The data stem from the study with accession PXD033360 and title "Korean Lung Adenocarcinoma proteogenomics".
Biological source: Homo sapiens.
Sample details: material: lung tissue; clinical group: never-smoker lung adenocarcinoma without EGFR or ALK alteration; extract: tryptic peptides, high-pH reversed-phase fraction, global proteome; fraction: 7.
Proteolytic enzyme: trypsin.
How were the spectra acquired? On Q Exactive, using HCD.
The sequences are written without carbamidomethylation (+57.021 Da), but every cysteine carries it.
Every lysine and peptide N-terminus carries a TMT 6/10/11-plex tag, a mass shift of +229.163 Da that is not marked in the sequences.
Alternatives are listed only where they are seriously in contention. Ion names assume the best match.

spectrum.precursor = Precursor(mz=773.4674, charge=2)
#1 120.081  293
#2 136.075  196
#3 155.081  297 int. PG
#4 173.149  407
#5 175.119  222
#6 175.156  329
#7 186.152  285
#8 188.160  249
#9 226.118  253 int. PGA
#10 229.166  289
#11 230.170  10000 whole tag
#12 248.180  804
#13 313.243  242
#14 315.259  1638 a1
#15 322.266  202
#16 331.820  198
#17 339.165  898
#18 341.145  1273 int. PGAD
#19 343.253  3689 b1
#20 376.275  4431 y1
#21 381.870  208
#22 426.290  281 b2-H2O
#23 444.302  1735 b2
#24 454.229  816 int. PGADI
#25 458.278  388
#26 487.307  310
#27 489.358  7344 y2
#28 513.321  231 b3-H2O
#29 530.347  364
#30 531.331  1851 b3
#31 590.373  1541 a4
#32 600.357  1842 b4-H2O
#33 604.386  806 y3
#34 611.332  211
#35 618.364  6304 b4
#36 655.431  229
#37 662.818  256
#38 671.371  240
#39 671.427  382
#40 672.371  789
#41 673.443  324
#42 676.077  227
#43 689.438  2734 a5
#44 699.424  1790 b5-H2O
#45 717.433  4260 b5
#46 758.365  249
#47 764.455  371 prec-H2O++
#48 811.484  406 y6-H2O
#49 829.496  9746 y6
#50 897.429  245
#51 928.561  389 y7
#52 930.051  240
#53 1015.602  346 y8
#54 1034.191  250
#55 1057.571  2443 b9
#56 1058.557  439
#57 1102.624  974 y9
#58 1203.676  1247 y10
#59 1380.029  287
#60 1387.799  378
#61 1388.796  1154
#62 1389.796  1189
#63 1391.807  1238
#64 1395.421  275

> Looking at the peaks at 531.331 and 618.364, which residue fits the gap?
Delta = 87.033; match: serine (S) (residue mass 87.032).

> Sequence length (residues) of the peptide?
11 residues.

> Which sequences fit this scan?
LTSSVPGADIK
Reliability: 99%
Lower-ranked matches: none

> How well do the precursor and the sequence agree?
Taking 773.4663 as the calculated m/z, the error equals +1.5 ppm.

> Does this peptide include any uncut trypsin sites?
No missed sites.